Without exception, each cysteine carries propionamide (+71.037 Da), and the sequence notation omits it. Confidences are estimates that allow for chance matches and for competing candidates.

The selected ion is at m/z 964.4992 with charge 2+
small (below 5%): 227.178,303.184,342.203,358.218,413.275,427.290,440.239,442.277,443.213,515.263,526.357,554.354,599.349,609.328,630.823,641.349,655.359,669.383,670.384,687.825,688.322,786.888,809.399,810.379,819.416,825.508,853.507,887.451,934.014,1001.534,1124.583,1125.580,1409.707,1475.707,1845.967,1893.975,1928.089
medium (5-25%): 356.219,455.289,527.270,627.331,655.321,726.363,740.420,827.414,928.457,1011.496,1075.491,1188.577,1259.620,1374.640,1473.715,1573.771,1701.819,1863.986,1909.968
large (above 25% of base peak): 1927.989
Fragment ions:
  303.184 y2 +QR
  440.239 y3 +H
  527.270 y4 +S
  655.321 y5 +Q
  726.363 y6 +A
  827.414 y7 +T
  928.457 y8 +T
  1075.491 y9 +M(+15.99)
  1188.577 y10 +I
  1259.620 y11 +A
  1374.640 y12 +D
  687.825 y12(2+)
  1473.715 y13 +V
  786.888 y14(2+) +V
  1701.819 y15 +E
  227.178 b2 +II
  356.219 b3 +E
  455.289 b4 +V
  554.354 b5 +V
  669.383 b6 +D
  740.420 b7 +A
  853.507 b8 +I
  809.399 y7-18
  810.379 y7-17
  1011.496 y9-64
  1124.583 y10-64
  1409.707 y13-64
  427.290 a4
  526.357 a5
  825.508 a8
  1927.989 p
  342.203 int IEV
  443.213 int EVVD
  688.322 y12(2+) isotope
Top hit: IIEVVDAIM(+15.99)TTAQSHQR (confidence 99%)
Theoretical neutral mass: 1926.9833 Da
Precursor mass error: +0.3 ppm
Matched intensity: 81%
Bonds covered: 14 of 16
Precursor neutral mass: 1926.984 Da

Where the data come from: Sample organism: Homo sapiens. Conditions of this sample: material: cerebral cortex; clinical group: chronic traumatic encephalopathy; extract: sarkosyl-insoluble fraction. Digested with trypsin. Data were collected on timsTOF Pro.